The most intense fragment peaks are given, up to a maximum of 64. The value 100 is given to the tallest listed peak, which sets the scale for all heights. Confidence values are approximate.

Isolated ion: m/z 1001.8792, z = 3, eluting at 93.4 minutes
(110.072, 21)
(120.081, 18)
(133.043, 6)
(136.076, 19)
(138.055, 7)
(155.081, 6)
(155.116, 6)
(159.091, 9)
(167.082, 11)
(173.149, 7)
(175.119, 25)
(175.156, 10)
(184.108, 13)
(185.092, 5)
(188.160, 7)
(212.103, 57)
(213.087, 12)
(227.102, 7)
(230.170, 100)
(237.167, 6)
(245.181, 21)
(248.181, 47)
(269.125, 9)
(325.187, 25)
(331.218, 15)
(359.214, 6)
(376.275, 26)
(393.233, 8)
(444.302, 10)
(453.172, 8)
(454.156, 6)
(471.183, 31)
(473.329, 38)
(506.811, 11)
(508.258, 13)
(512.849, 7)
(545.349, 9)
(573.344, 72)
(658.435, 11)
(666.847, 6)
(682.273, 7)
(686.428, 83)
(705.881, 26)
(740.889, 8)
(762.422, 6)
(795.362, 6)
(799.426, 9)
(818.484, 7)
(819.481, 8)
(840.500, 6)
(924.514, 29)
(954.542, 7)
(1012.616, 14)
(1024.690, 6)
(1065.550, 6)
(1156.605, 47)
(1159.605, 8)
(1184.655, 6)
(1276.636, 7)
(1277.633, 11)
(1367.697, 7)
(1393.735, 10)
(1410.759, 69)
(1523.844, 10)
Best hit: (tmt)-TLEIPGNSDPNIIPEGDFK(tmt)SFVR
Reliability: 99%
Molecular formula: C130[13C]8H217N31[15N]2O41; Calculated mass: 3002.6119 Da; Precursor error: +1.3 ppm; Explained intensity: 67%; Bonds covered: 13 of 22; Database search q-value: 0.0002; Observed mass: 3002.616 Da; Order taken from the database: P5-G6, S8-D9, P10-N11, P14-E15, G16-D17, F18-V22
Peaks accounted for: 120.08 is Imm-F | 155.08 is PG internal | 175.12 is y1 | 184.11 is PN-CO internal | 185.09 is DP-CO internal | 212.10 is PN internal | 213.09 is DP internal | 227.10 is PE internal | 230.17 is whole tag | 269.13 is PGN internal | 325.19 is PNI internal | 331.22 is b1 | 444.30 is b2 | 471.18 is PGNSD internal | 506.81 is y6++ | 545.35 is a3 | 573.34 is b3 | 658.44 is a4 | 686.43 is b4 | 705.88 is y10++ | 762.42 is y11++ | 840.50 is b6 | 924.51 is y14++ | 954.54 is b7 | 1012.62 is y6 | 1156.61 is b9 | 1159.61 is y19++ | 1184.66 is y8 | 1367.70 is b11 | 1393.74 is y10-NH3 | 1410.76 is y10 | 1523.84 is y11

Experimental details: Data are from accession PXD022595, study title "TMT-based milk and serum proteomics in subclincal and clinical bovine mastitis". Sample organism: Bos taurus. The sample: material: serum. Digestion was done with trypsin. Mass spectrometer used: Q Exactive.